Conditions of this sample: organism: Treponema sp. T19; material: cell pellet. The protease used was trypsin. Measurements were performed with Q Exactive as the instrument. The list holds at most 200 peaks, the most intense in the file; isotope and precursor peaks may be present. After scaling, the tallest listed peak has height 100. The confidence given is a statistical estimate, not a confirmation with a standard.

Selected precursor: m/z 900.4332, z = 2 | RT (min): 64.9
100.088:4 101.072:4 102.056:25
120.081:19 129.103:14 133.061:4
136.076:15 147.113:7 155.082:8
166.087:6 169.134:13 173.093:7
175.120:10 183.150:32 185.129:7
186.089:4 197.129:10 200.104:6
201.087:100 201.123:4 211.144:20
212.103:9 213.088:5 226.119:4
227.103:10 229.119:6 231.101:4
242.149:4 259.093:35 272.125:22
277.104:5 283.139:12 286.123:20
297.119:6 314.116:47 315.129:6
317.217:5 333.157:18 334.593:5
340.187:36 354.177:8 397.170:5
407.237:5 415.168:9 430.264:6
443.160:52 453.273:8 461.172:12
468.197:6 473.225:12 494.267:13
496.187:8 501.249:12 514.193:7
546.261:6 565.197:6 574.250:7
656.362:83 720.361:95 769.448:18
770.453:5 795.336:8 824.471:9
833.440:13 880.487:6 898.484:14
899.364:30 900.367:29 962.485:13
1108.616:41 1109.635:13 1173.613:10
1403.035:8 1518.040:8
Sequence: [Gln->pyro-Glu]-QMAEANPIELPESM[Oxidation]IK
Match confidence: 99%
Modifications: cyclisation to pyroglutamate on the N-terminus and oxidation on M14 | Theoretical neutral mass: 1798.8481 Da | Precursor neutral mass: 1798.852 Da | Residues whose order the peaks leave open: Q1-A3, N6-I8, P11-E12, M14-I15
Explained peaks: y6 at 720.36, y6-CH4SO at 656.36, b4 at 443.16, b3 at 314.12, int PIE at 340.19, imm. E at 102.06, int AEA at 272.13, a3 at 286.12, y7-CH4SO at 769.45, y1-H2O at 129.10, y8-CH4SO at 898.48, y7 at 833.44, y4 at 494.27, y8 at 962.49, int ANP at 283.14, y8-NH3²⁺ at 473.23, int PESM[Oxidation] at 461.17, int PIEL at 453.27, b5-H2O at 496.19, b5 at 514.19, y1 at 147.11, int PESM[Oxidation]I at 574.25, int EAN at 315.13, y4-CH4SO at 430.26, int EAN-H2O at 297.12, y3 at 407.24, y7-CH4SO 13C at 770.45, imm. Q at 101.07